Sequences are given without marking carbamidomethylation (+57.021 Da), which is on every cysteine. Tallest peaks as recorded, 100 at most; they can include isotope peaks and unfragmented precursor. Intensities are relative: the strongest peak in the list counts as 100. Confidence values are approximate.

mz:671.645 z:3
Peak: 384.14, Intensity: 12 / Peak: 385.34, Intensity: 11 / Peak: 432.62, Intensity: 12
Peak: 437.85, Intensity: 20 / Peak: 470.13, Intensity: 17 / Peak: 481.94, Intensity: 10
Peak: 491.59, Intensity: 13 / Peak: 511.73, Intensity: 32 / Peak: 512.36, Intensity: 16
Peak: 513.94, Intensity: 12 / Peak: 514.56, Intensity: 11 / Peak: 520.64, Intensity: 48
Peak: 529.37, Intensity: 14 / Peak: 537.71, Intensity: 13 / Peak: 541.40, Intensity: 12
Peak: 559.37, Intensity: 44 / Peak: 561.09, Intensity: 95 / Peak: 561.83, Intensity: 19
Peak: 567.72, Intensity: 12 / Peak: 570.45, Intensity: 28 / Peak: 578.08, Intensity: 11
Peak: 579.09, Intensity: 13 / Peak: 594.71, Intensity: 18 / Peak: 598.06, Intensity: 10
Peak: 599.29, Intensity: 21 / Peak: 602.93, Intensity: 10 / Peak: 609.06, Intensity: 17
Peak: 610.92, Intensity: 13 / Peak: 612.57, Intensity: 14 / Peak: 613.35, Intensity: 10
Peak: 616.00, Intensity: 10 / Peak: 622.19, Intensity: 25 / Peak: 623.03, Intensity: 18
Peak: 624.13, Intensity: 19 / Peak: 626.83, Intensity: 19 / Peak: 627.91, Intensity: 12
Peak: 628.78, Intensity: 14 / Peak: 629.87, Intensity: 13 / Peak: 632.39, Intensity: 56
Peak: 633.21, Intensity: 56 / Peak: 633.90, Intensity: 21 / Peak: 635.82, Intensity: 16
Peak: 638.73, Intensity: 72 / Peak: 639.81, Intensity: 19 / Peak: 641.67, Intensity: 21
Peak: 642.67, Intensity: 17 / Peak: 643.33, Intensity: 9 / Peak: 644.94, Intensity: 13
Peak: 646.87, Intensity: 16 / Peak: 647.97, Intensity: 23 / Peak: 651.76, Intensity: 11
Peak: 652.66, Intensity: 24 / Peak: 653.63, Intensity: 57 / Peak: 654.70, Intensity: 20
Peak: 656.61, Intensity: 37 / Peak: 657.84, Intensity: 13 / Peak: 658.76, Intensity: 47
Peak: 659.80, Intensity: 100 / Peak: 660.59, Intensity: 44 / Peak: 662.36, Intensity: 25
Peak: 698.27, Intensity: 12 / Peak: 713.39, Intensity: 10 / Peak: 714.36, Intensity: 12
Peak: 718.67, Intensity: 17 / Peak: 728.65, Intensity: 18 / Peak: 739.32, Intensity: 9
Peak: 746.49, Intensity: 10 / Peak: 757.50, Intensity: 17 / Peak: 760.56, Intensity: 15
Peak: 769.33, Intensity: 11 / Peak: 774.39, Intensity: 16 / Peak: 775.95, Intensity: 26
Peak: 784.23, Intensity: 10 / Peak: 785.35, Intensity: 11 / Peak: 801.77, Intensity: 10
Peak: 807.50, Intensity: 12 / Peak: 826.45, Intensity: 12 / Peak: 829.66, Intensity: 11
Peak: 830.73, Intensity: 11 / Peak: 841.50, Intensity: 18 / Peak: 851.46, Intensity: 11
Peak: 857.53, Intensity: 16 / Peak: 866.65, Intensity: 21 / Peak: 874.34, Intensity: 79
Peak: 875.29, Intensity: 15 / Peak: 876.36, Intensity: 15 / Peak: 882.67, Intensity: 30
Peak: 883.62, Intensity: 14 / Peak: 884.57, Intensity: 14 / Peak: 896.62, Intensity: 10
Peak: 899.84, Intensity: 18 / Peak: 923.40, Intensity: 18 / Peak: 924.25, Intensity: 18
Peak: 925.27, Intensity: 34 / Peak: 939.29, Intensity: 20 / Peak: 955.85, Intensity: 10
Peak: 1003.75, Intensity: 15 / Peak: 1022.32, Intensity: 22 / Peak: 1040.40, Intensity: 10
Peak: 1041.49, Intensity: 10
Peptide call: S[Phospho]NSLSEQLTVNSNPDTVK
Match confidence: low
Lower-ranked matches: SNSLS[Phospho]EQLTVNSNPDTVK, low; SNS[Phospho]LSEQLTVNSNPDTVK, very low
The doubt is over which residue is modified.
Measured neutral mass: 2011.913 Da
Labelled peaks, assuming the first: 384.14 (b4-H3PO4) | 511.73 (b9-H2O++) | 520.64 (b9++) | 559.37 (y5) | 570.45 (b10++) | 658.76 (y12++) | 698.27 (b6) | 866.65 (y16++) | 874.34 (y8) | 875.29 (y8 13C) | 884.57 (b16++) | 939.29 (b8) | 1040.40 (b9)

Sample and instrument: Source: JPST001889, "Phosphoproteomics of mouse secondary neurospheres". The biological source of the sample is Mus musculus. Recorded for this sample: material: secondary neurospheres (neural stem cells). Digestion of the proteins employed trypsin. The mass spectrometer used for acquisition was LTQ Orbitrap. Expect fragment mass errors of up to 0.5 m/z.